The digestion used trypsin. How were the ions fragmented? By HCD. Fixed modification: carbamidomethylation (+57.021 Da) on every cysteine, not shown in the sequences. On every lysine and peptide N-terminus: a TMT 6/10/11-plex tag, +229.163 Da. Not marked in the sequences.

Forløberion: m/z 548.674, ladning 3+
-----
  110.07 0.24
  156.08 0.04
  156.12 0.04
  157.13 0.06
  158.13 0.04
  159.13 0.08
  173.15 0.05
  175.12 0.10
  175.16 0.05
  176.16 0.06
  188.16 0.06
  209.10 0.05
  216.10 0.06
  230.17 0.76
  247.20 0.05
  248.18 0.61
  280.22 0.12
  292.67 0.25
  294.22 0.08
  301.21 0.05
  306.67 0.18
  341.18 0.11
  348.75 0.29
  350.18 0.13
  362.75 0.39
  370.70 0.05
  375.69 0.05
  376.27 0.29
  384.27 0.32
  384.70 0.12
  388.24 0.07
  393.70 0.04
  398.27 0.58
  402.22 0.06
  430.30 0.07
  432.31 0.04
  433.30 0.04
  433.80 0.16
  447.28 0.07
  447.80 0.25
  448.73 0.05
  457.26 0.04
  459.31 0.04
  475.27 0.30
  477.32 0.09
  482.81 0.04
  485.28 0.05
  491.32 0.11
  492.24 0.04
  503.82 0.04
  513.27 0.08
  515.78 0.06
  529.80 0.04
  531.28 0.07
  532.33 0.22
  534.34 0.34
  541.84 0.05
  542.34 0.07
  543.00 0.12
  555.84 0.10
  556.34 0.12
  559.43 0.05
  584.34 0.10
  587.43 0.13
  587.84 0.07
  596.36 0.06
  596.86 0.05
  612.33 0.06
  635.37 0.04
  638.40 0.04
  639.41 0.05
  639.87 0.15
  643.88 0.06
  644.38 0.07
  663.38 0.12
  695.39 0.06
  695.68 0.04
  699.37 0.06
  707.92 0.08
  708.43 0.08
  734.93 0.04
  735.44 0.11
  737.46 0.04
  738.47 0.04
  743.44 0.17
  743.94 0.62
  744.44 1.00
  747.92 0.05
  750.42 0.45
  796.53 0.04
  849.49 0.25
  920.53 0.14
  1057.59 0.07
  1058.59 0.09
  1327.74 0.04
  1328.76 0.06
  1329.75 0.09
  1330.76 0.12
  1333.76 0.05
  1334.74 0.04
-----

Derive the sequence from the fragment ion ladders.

Precursor m/z = 548.674, charge = 3+, neutral mass = 1643.000 Da.

y series, C-terminal residue first, counted from water plus a proton (19.018):
y1 376.27: +357.25 = K(+229.16)
y2 477.32: +101.05 = T
y3 534.34: +57.02 = G
y4 663.38: +129.04 = E
y5 750.42: +87.04 = S
y6 849.49: +99.07 = V
y7 920.53: +71.04 = A
y8 1057.59: +137.06 = H
The last y ion falls 586.42 short of MH+, which corresponds to K(+229.16) with the terminal +229.16

For the matched peptide, KHAVSEGTK, the calculated mass is 1642.997 Da.

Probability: 0.99
Peak assignments: cleaved tag 230.17 | b3²⁺ 398.27 | y5 750.42 | b2²⁺ 362.75 | y3 534.34 | y1 376.27 | b4²⁺ 447.80 | y6 849.49 | immonium H 110.07 | y7 920.53 | b1 587.43 | y4 663.38 | b6²⁺ iso1 556.34 | b5²⁺ 491.32 | b7²⁺ 584.34 | b6²⁺ 555.84 | y2 477.32 | y8 iso1 1058.59 | b1²⁺ 294.22 | y8 1057.59 | a1 559.43 | y2-H2O 459.31 | b5-NH3²⁺ 482.81